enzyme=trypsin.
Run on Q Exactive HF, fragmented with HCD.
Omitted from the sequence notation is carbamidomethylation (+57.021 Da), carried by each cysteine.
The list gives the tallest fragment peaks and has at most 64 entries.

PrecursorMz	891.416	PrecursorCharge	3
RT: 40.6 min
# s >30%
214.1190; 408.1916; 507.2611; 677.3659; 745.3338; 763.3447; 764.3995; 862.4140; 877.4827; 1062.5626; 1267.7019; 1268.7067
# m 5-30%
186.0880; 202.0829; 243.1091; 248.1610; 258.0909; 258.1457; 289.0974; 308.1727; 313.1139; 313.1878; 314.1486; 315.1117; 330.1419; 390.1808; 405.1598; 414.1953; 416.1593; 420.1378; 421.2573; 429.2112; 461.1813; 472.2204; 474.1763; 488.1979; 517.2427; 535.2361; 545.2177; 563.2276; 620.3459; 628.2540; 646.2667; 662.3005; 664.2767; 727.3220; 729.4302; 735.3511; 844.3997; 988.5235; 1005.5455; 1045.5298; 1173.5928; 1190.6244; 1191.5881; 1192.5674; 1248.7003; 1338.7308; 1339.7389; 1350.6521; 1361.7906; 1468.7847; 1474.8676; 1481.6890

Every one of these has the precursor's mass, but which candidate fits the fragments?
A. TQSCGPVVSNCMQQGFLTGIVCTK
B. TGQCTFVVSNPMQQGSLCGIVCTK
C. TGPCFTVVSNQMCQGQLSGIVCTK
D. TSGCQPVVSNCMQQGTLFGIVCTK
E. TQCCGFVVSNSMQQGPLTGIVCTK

TGPCFTVVSNQMCQGQLSGIVCTK, choice C. Series b and y, matched ions: 5 for A, 7 for B, 17 for C, 5 for D and 5 for E.

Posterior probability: 0.99
Peak labels:
248.1610: y2
408.1916: y3
507.2611: y4
620.3459: y5
677.3659: y6
764.3995: y7
877.4827: y8
1005.5455: y9
1062.5626: y10
1190.6244: y11
1350.6521: y12
1481.6890: y13
416.1593: b4
563.2276: b5
664.2767: b6
763.3447: b7
862.4140: b8
390.1808: y3-H2O
988.5235: y9-NH3
1045.5298: y10-NH3
1173.5928: y11-NH3
545.2177: b5-H2O
646.2667: b6-H2O
745.3338: b7-H2O
844.3997: b8-H2O
535.2361: a5
735.3511: a7
186.0880: internal QG
202.0829: internal SN
243.1091: internal NQ
258.0909: internal PC
258.1457: internal LSG
289.0974: internal CQ
314.1486: internal QGQ
315.1117: internal GPC
330.1419: internal SNQ
405.1598: internal PCF
420.1378: internal QMC
429.2112: internal VSNQ
461.1813: internal SNQM
474.1763: internal CQGQ